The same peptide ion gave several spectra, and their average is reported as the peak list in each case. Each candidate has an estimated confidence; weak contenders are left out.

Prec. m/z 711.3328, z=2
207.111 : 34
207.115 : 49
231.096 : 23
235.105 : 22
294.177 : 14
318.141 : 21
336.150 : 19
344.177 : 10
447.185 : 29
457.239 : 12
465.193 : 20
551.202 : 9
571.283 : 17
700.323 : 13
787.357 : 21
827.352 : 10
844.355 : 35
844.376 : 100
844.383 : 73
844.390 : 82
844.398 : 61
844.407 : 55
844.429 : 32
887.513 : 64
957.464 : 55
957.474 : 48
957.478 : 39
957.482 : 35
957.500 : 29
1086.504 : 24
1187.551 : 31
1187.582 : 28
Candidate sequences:
1. AYTEIGSENYFK (confidence 99%)
PTMs: none
Monoisotopic mass: 1420.6511 Da
Share of listed intensity explained: 40%
Bonds covered: 9 of 11
Residues whose order the peaks leave open: A1-Y2, F11-K12
Assignments: 294.177 (y2+) | 457.239 (y3+) | 571.283 (y4+) | 700.323 (y5+) | 787.357 (y6+) | 844.383 (y7+) | 957.464 (y8+) | 1086.504 (y9+) | 1187.551 (y10+) | 235.105 (b2+) | 336.150 (b3+) | 465.193 (b4+) | 827.352 (y7-NH3+) | 318.141 (b3-H2O+) | 447.185 (b4-H2O+) | 207.115 (a2+) | 344.177 (int(TEI))

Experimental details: Sampled organism(s): Zea mays. The fragmentation method was CID.